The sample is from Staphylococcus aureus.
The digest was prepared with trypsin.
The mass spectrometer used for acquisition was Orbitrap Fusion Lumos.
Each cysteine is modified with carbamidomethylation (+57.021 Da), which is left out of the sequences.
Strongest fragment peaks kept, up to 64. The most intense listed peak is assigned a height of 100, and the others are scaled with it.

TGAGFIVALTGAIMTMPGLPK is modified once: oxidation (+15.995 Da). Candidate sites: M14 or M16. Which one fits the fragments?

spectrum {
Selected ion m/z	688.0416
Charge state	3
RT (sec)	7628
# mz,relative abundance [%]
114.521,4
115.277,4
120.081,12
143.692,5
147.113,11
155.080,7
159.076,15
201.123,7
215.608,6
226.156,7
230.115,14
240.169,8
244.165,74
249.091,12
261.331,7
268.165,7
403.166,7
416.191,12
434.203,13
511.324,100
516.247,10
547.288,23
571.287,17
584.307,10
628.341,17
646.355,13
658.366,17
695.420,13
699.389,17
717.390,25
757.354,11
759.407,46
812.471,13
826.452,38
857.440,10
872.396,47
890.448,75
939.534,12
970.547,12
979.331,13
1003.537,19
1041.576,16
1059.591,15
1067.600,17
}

The modified residue is M16: TGAGFIVALTGAIMTM[Oxidation]PGLPK. When tested against y6 at 658.366 and y7 at 759.407, the placement at M16 holds and the placement at M14 does not.

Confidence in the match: very high, 99%
Ion assignments: 147.113 (y1) | 244.165 (y2) | 511.324 (y5) | 658.366 (y6) | 759.407 (y7) | 890.448 (y8) | 1003.537 (y9) | 159.076 (b2) | 230.115 (b3) | 434.203 (b5) | 547.288 (b6) | 646.355 (b7) | 717.390 (b8) | 1059.591 (b12) | 226.156 (y2-H2O) | 826.452 (y8-CH4SO) | 939.534 (y9-CH4SO) | 416.191 (b5-H2O) | 628.341 (b7-H2O) | 699.389 (b8-H2O) | 812.471 (b9-H2O) | 970.547 (b11-H2O) | 1041.576 (b12-H2O) | 155.080 (internal PG) | 249.091 (internal TM[Oxidation]) | 268.165 (internal PGL) | 403.166 (internal TM[Oxidation]PG) | 120.081 (immonium F)